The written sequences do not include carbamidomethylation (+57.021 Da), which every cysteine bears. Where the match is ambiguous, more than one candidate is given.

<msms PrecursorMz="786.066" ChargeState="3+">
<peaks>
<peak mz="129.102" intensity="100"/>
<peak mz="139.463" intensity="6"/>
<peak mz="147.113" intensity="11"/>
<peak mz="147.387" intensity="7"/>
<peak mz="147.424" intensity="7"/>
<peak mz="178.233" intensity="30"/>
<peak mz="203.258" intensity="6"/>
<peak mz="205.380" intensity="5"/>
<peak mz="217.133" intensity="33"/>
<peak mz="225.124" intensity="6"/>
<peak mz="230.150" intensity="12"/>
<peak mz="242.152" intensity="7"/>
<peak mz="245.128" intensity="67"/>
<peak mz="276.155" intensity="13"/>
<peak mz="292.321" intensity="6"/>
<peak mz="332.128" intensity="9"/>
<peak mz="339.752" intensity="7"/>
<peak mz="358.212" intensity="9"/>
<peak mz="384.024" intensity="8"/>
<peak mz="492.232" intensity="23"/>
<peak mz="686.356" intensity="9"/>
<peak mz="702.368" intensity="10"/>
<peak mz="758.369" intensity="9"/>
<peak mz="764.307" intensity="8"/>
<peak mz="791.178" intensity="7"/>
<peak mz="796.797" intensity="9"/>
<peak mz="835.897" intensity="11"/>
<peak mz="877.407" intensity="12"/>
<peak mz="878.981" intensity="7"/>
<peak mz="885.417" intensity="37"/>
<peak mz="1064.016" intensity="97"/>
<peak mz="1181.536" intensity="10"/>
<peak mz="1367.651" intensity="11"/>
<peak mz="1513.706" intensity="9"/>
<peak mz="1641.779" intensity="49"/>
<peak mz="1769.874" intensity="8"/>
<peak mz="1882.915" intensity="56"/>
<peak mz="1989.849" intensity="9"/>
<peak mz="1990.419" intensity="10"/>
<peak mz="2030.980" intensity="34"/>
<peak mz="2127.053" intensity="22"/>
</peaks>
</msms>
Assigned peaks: {"147.113": "y1+", "276.155": "y2+", "492.232": "y4+", "702.368": "y6+", "1513.706": "y12+", "1641.779": "y14+", "885.417": "y15++", "1882.915": "y16+", "2127.053": "y18+", "1064.016": "y18++", "230.150": "b2+", "358.212": "b6++", "129.102": "y1-H2O+", "217.133": "int(PF-CO)", "242.152": "int(IQ)", "245.128": "int(PF)"}
Match: TKPFIQGAFSYEREPISEEK [90%]
Chemical formula: C107H162N26O34 | Theoretical neutral mass: 2355.1747 Da | Matched intensity: 69% | Source protein: Protein 4.1 homolog isoform X1 (LOC113494423, A0A7E5VJS5) | Location: 540-559 | Measured neutral mass: 2355.176 Da | Order not shown by the fragments: T1-K2, P3-F4, G7-A8, F9-E14, P15-I16, S17-E18

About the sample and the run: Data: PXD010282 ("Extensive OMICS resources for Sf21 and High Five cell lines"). The study covers Spodoptera frugiperda and Trichoplusia ni. The sample: strain: High Five; material: cells; extract: tryptic peptides, high pH reversed-phase prefractionated; method: MaxQuant Andromeda peak list, HCD FTMS. For digestion, trypsin was used. Fragments with a clear isotope pattern were recalculated as singly charged ions.